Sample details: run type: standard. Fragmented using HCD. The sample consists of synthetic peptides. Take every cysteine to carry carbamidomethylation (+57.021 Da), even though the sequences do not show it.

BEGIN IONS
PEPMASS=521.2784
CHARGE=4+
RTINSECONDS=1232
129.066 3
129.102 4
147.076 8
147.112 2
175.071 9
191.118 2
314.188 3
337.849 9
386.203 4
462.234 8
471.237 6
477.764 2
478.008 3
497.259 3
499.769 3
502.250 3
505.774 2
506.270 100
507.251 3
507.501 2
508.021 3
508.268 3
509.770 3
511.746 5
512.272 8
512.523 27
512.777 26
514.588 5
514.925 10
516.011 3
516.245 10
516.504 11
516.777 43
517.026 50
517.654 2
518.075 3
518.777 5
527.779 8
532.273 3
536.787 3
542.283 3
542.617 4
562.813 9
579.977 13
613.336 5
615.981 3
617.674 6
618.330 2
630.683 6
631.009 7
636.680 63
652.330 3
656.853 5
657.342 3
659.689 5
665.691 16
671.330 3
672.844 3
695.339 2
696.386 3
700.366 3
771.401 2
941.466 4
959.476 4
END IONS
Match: SKGASTPAASTLPTANGARPAR (prob. 0.80)
Fragment assignments: 314.188 y6^2+; 505.774 y10^2+; 665.691 y21^3+; 532.273 b6; 700.366 b8; 771.401 b9; 386.203 b9^2+; 959.476 b11; 536.787 b12^2+; 636.680 b21^3+; 497.259 y10-NH3^2+; 941.466 b11-H2O; 471.237 b11-H2O^2+; 527.779 b12-H2O^2+; 516.777 parent-H2O^4+; 517.026 parent-NH3^4+